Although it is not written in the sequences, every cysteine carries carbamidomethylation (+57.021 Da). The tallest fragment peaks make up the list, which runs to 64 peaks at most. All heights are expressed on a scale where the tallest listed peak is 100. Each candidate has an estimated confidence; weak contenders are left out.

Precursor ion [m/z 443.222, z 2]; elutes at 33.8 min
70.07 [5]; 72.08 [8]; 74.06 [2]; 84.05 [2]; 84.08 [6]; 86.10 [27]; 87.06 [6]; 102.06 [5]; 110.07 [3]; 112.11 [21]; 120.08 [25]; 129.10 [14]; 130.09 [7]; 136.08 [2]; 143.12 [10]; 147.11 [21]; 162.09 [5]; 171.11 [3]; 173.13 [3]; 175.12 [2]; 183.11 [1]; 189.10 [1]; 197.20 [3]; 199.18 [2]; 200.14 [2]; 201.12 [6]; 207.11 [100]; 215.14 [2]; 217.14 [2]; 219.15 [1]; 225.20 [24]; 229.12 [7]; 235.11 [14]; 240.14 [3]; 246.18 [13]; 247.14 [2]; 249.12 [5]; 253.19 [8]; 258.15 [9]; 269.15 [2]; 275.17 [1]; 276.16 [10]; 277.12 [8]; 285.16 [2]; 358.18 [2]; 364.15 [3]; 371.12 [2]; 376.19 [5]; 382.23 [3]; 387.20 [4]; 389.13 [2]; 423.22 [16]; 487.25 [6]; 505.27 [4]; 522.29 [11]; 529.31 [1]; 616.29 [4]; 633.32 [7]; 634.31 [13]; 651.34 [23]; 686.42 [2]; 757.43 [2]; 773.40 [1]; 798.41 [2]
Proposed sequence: SFEVFEK 99%
Elemental formula: C42H60N8O13 | Theoretical neutral mass: 884.4280 Da | Backbone bonds with an ion: 6 of 6 | Protein match: Cell division protein ZapB (zapB, Q7MYB8) | Location: 2-8 | Species: Photorhabdus laumondii | Measured neutral mass: 884.429 Da | Residues the ladder does not order: none
What each peak is: {"a(2)": 207.11, "immonium F": 120.08, "y(5)": 651.34, "y(1)": 147.11, "y(3)": 423.22, "y(1)-H2O": 129.10, "b(2)": 235.11, "y(5)-NH3": 634.31, "y(4)": 522.29, "y(2)": 276.16, "y(2)-H2O": 258.15, "immonium V": 72.08, "int FE": 277.12, "y(1)-NH3": 130.09, "y(5)-H2O": 633.32, "int EV": 229.12, "immonium K-NH3": 84.08, "int EV-CO": 201.12, "int FE-CO": 249.12, "immonium E": 102.06, "int FEV": 376.19, "y(4)-NH3": 505.27, "b(3)": 364.15, "y(6)": 798.41, "int FEV-H2O": 358.18, "int VF": 247.14, "immonium E-H2O": 84.05, "int VF-CO": 219.15}

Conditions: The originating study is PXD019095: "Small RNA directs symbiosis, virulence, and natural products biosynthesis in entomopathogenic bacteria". The sample originates from Photorhabdus laumondii. The protease here was trypsin. Data acquired on Q Exactive.